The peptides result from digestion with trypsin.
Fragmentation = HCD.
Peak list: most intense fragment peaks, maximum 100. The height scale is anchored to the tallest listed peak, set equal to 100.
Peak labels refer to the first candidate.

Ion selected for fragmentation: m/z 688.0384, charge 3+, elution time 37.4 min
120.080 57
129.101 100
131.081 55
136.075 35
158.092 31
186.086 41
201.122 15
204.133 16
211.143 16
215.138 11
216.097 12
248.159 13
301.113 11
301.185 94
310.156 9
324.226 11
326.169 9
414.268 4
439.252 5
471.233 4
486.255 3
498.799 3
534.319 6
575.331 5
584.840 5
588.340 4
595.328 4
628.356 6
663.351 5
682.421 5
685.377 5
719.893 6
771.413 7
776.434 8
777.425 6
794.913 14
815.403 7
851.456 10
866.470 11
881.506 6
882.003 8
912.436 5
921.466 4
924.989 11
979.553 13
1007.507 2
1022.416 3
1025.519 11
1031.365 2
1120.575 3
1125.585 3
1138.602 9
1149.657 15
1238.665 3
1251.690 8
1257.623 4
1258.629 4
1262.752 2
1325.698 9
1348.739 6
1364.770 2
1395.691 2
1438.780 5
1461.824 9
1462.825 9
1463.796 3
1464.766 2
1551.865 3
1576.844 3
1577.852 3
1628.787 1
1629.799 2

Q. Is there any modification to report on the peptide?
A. Yes, specifically biotinylation on K10.

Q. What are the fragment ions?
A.
mz,ion
129.101,y(1)-H2O
136.075,Imm-Y
158.092,a(2)
186.086,b(2)
204.133,y(2)
301.113,b(3)
301.185,y(3)
324.226,internal PIL
326.169,internal DPI
414.268,y(4)
439.252,internal DPIL
471.233,internal HGYI
663.351,y(10)++
719.893,y(11)++
771.413,y(7)
776.434,y(12)++
881.506,y(14)++
882.003,y(14)++ iso1
1125.585,y(8)
1238.665,y(9)
1325.698,y(10)
1438.780,y(11)
1551.865,y(12)

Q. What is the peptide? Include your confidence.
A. NADPILISLK(+226.08)HGYIPGK (probable)

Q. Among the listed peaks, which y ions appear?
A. y2, y3, y4, y7, y8, y9, y10, y11, y12 and y14.

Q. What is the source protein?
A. Coronin-1C (CORO1C, Q9ULV4), residues 382 to 398.